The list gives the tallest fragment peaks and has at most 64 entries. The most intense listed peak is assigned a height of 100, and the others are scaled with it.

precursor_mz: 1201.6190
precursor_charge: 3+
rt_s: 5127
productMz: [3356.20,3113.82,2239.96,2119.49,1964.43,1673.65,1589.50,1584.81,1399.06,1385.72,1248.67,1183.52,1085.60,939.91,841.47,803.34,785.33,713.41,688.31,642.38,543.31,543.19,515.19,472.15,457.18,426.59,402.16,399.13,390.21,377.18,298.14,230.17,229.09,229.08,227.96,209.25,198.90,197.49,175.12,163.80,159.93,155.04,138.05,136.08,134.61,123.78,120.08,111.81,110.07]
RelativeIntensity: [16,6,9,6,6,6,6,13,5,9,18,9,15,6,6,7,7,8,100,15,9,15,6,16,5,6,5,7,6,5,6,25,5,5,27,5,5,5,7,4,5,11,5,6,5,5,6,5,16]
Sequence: (tmt)-ANGAVAQSC(cam)LGQYQEVLAQHYGGLNQLLSQR
Certainty: very likely, 90%
Elemental formula: C152[13C]4H249N46[15N]O49S
Theoretical neutral mass: 3601.8263 Da
Intensity explained: 30%
Cleavages seen: 10 of 30
Taxon: Drosophila melanogaster
Residues the ladder does not order: A1-A4, S8-L17, A18-Q19, G22-L28, S29-Q30
Peaks accounted for:
110.07  imm. H
136.08  imm. Y
175.12  y1
230.17  tag ion
390.21  y3
543.31  b4
642.38  b5
713.41  b6
841.47  b7
1085.60  y10
1248.67  y11
1385.72  y12
1584.81  y14

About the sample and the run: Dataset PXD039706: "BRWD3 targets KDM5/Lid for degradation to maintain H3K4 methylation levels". The specimen is from Drosophila melanogaster. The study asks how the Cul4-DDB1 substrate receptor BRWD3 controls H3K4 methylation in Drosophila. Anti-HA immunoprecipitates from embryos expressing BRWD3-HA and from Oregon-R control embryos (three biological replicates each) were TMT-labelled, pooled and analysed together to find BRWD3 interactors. Conditions of this sample: material: embryos; time: 18-24 h after egg laying; extract: anti-HA immunoprecipitation; mixed conditions: BRWD3-HA IP and Oregon-R control IP, 3 replicates each. The peptides come from proteins digested with trypsin. Acquisition: HCD on Orbitrap Fusion.